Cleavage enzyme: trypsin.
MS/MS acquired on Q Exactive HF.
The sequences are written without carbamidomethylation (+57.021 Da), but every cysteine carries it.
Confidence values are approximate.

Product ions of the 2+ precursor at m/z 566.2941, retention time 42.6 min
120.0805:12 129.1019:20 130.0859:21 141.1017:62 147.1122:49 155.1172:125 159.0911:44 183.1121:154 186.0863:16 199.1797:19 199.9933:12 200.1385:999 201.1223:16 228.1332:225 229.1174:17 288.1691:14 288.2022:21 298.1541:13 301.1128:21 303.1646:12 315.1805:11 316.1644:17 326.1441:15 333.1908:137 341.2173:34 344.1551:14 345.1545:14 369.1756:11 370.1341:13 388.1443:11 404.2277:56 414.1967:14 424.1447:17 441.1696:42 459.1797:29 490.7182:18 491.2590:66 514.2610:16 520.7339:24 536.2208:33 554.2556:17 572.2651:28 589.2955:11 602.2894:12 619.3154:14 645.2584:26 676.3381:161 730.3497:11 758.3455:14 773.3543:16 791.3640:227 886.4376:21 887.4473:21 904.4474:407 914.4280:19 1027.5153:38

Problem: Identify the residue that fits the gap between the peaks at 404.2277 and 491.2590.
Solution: Gap 87.0313: serine (S), residue mass 87.0320.

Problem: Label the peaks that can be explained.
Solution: 147.1122 y1 +K, 333.1908 y2 +W, 404.2277 y3 +A, 491.2590 y4 +S, 619.3154 y5 +Q, 676.3381 y6 +G, 791.3640 y7 +D, 904.4474 y8 +L, 228.1332 b2 +NI, 341.2173 b3 +L, 129.1019 y1-H2O, 130.0859 y1-NH3, 315.1805 y2-H2O, 316.1644 y2-NH3, 602.2894 y5-NH3, 773.3543 y7-H2O, 886.4376 y8-H2O, 200.1385 a2, 186.0863 GQ internal, 201.1223 LD-CO internal, 229.1174 LD internal, 301.1128 DGQ internal, 344.1551 GQSA internal, 345.1545 SAW internal, 388.1443 DGQS internal, 414.1967 LDGQ internal, 159.0911 Imm-W, 887.4473 y8-H2O+i

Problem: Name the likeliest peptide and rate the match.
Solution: NILDGQSAWK
Estimated probability: 99%

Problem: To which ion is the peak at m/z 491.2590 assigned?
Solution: Assignment for m/z 491.2590: y4, i.e. the last 4 residues (SAWK), charge 1+.

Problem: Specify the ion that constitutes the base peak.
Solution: m/z 200.1385 is a2: the first 2 residues (NI), charge 1+, minus CO.

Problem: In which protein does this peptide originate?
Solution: Major antigen-like (LOC116302485, A0A6P8ILG1, Actinia tenebrosa), residues 2095 to 2104.